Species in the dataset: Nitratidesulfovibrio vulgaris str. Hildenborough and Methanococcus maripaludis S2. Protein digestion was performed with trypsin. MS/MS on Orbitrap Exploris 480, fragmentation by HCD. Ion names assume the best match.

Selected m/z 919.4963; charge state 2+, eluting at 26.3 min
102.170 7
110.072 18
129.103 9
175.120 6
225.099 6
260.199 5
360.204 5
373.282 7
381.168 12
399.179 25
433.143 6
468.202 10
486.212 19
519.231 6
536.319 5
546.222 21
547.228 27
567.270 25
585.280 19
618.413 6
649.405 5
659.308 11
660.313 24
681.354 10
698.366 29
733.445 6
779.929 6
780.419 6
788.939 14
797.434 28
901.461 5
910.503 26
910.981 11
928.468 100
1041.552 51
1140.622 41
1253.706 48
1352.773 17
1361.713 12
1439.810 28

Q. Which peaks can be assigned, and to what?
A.
y(1) 175.120
y(8) 928.468
y(9) 1041.552
y(10) 1140.622
y(11) 1253.706
y(12) 1352.773
y(13) 1439.810
y(14)²⁺ 788.939
b(3) 399.179
b(4) 486.212
b(5) 585.280
b(6) 698.366
b(7) 797.434
y(14)-H2O²⁺ 779.929
b(3)-H2O 381.168
b(4)-H2O 468.202
b(5)-H2O 567.270
precursor-NH3²⁺ 910.981
internal HS 225.099
immonium H 110.072

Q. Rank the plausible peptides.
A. NFHSVLVLPSPTHYAR
Confidence in the match: 99%
Close rivals: none

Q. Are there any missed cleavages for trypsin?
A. The peptide contains none.

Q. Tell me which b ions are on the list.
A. b3, b4, b5, b6 and b7.

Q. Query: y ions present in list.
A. y1, y8, y9, y10, y11, y12, y13 and y14.

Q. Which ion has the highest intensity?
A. Assignment for m/z 928.468: y(8), i.e. the last 8 residues (PSPTHYAR), charge 1+.